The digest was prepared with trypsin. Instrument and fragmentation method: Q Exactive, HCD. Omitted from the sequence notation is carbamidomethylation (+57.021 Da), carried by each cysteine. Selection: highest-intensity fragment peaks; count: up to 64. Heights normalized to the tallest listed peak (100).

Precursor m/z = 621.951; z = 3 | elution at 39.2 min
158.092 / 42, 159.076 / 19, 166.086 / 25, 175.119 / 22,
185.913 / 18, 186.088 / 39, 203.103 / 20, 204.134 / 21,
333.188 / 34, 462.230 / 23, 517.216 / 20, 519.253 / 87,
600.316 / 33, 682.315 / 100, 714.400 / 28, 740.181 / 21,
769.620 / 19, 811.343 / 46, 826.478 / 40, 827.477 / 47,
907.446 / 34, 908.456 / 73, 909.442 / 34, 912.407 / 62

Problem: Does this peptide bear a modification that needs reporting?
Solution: Nope.

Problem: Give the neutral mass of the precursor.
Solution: The neutral mass is 1862.831 Da, from (m/z − 1.00728) × 3.

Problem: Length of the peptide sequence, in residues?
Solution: 16 residues in total.

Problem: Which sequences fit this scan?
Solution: NALETEFFTEYGEASR, 99%

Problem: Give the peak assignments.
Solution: y1 +R 175.119, y3 +AS 333.188, y4 +E 462.230, y5 +G 519.253, y6 +Y 682.315, y8 +TE 912.407, b2 +NA 186.088, a2 158.092, AS internal 159.076

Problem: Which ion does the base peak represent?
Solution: The annotation at m/z 682.315 is y6, which stands for the last 6 residues (YGEASR), charge 1+.

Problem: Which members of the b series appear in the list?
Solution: b2.

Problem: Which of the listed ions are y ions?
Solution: y1, y3, y4, y5, y6 and y8.